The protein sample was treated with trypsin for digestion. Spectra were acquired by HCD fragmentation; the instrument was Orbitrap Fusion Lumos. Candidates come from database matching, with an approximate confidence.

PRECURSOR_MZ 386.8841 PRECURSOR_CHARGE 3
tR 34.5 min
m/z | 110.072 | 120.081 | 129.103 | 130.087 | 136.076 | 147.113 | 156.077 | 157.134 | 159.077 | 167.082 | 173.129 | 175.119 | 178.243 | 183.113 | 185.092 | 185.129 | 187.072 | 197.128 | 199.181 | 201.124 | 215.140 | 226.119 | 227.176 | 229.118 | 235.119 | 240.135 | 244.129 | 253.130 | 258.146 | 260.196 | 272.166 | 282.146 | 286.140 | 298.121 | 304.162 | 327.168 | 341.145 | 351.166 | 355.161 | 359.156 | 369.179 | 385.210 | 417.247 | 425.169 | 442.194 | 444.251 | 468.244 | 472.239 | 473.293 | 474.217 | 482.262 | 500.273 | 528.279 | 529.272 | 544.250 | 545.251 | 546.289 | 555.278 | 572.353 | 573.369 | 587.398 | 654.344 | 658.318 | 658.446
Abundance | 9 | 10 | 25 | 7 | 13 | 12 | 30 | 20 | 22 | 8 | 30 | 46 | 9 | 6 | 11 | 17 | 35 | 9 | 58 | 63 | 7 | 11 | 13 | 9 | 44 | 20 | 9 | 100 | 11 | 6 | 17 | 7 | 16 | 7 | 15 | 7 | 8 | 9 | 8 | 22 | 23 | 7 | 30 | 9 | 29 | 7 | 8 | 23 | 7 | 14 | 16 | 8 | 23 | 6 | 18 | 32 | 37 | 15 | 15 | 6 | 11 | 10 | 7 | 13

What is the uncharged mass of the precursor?
In daltons, 1157.630, from (m/z − 1.00728) × 3.

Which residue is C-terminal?
Residue: arginine (R).

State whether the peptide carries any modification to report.
No modifications to list.

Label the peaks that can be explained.
* 175.119 = y1
* 185.092 = b3-H2O^2+
* 240.135 = b2-H2O
* 258.146 = b2
* 304.162 = y2
* 369.179 = b3-H2O
* 417.247 = y3
* 482.262 = b4-H2O
* 500.273 = b4
* 528.279 = y4-H2O
* 546.289 = y4

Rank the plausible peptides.
EKEILELER [99%]

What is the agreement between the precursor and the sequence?
The error is +1.1 ppm relative to the theoretical m/z of 386.8837.

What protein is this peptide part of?
Lon protease (lon, Q2RL28), residues 197 to 205; the same sequence is also encoded elsewhere (other genes: 1).